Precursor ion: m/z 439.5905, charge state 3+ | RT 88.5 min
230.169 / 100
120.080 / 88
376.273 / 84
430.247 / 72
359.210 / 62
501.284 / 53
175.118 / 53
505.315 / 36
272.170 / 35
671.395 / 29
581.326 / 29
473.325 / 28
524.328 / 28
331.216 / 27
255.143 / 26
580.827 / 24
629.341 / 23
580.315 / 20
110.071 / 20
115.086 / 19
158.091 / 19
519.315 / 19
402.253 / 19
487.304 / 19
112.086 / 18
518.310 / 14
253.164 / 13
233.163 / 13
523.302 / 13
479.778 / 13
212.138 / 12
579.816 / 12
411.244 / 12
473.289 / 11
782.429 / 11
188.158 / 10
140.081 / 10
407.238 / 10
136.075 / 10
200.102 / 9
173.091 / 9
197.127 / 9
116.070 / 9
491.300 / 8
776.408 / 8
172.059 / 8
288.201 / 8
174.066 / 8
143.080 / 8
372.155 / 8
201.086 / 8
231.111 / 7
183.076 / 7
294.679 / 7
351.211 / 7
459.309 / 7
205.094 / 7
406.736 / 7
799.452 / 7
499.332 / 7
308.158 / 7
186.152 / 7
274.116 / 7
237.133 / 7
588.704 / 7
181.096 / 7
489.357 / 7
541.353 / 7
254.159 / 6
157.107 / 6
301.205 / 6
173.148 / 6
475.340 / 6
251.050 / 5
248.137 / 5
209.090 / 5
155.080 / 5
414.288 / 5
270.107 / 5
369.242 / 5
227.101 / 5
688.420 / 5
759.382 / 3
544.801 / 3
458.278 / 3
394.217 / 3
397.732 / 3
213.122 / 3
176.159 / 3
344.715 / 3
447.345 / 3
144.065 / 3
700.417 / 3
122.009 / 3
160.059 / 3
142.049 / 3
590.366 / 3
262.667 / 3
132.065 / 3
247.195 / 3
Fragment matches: 175.118 y1 +R | 272.170 y2 +P | 541.353 y4 +LR | 688.420 y5 +F | 344.715 y5^2+ | 479.778 y8^2+ +AAQ | 359.210 b1 +(+229.16)-E | 430.247 b2 +A | 501.284 b3 +A | 629.341 b4 +Q | 776.408 b5 +F | 523.302 b7^2+ +LR | 157.107 y1-18 | 158.091 y1-17 | 254.159 y2-18 | 255.143 y2-17 | 411.244 y3-17 | 524.328 y4-17 | 262.667 y4-17^2+ | 671.395 y5-17 | 799.452 y6-17 | 759.382 b5-17 | 331.216 a1 | 402.253 a2 | 473.289 a3 | 115.086 int. AA-28 | 143.080 int. AA | 200.102 int. AQ | 112.086 immonium R-17 | 120.080 immonium F | 230.169 cleaved tag
Candidate: (+229.16)-EAAQFLRPR
Confidence: 99%
Modifications: a TMT 6/10/11-plex tag on the N-terminus | Formula: C56[13C]4H98N17[15N]O15 | Error: -5.1 ppm | Bond coverage: 7 of 8 | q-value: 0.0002 | Order taken from the database: L6-R7

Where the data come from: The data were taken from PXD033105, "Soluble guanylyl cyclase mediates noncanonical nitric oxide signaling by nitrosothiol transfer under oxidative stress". Organisms in this study: Mus musculus and Rattus norvegicus. Proteolysis was carried out with trypsin. Note that the instrument was Q Exactive HF.